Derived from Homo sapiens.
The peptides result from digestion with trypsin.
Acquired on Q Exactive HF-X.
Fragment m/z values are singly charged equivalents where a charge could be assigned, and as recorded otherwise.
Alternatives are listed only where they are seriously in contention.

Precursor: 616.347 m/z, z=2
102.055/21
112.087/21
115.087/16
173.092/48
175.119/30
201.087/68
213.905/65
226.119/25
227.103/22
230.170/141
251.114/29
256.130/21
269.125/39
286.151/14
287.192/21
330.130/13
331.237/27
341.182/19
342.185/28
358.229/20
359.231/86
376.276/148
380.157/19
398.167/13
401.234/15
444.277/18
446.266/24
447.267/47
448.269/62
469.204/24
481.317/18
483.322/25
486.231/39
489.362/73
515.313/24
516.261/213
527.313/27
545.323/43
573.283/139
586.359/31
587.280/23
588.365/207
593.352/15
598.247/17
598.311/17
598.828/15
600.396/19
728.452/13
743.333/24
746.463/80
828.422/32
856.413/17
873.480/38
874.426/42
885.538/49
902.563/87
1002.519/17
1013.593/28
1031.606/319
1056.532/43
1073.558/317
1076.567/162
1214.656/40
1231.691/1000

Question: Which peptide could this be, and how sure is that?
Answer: AEEREQIK(+229.16)
Assignment confidence: almost certain, 98%

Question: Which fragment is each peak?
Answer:
102.055 → E immonium
112.087 → R-17 immonium
173.092 → a2
201.087 → b2
230.170 → tag ion
330.130 → b3
376.276 → y1
469.204 → b4-17
486.231 → b4
489.362 → y2
598.247 → b5-17
600.396 → y3-17
728.452 → y4-18
743.333 → b6
746.463 → y4
828.422 → a7
856.413 → b7
885.538 → y5-17
902.563 → y5
1013.593 → y6-18
1031.606 → y6
1231.691 → precursor

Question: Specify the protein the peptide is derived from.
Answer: Keratin, type II cytoskeletal 75 (KRT75, O95678), residues 147 to 154; the same sequence is also encoded elsewhere (other genes: 3).

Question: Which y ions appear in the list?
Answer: y1, y2, y4, y5 and y6.

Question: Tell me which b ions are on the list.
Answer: b2, b3, b4, b6 and b7.

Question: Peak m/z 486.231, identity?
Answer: m/z 486.231 is labelled b4, which refers to the first 4 residues (AEER), charge 1+.